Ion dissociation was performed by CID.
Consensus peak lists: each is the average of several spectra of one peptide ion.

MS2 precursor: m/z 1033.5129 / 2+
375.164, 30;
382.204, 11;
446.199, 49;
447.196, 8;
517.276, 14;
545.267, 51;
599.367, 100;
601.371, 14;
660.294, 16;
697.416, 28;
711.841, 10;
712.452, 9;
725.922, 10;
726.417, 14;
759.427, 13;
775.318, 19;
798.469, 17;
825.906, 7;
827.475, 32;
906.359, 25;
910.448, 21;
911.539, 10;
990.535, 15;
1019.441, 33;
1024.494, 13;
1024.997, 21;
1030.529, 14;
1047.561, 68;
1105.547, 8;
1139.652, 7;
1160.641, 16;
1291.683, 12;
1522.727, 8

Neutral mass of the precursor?
2065.011 Da; that is (m/z − 1.00728) times 2.

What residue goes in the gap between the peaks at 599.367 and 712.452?
The gap is 113.085, which matches leucine or isoleucine (L/I), residue mass 113.084.

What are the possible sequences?
1. M[+15.9949]VQAVDDMLGYDIPELLK	99%

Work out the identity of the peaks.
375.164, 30 [b(3)];
382.204, 11 [b(4)-64];
446.199, 49 [b(4)];
447.196, 8 [b(4) isotope];
517.276, 14 [a(5)];
545.267, 51 [b(5)];
599.367, 100 [y(5)];
601.371, 14 [?];
660.294, 16 [b(6)];
697.416, 28 [?];
711.841, 10 [?];
712.452, 9 [y(6)];
725.922, 10 [?];
726.417, 14 [?];
759.427, 13 [?];
775.318, 19 [b(7)];
798.469, 17 [?];
825.906, 7 [?];
827.475, 32 [y(7)];
906.359, 25 [b(8)];
910.448, 21 [y(16)(2+)];
911.539, 10 [?];
990.535, 15 [y(8)];
1019.441, 33 [b(9)];
1024.494, 13 [precursor-18(2+)];
1024.997, 21 [precursor-18(2+) isotope];
1030.529, 14 [y(9)-17];
1047.561, 68 [y(9)];
1105.547, 8 [?];
1139.652, 7 [?];
1160.641, 16 [y(10)];
1291.683, 12 [y(11)];
1522.727, 8 [?]

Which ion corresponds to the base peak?
Ion: y(5). m/z: 599.367. Corresponds to the last 5 residues (PELLK), charge 1+.

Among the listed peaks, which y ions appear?
y5, y6, y7, y8, y9, y10, y11 and y16.

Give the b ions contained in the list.
b3, b4, b5, b6, b7, b8 and b9.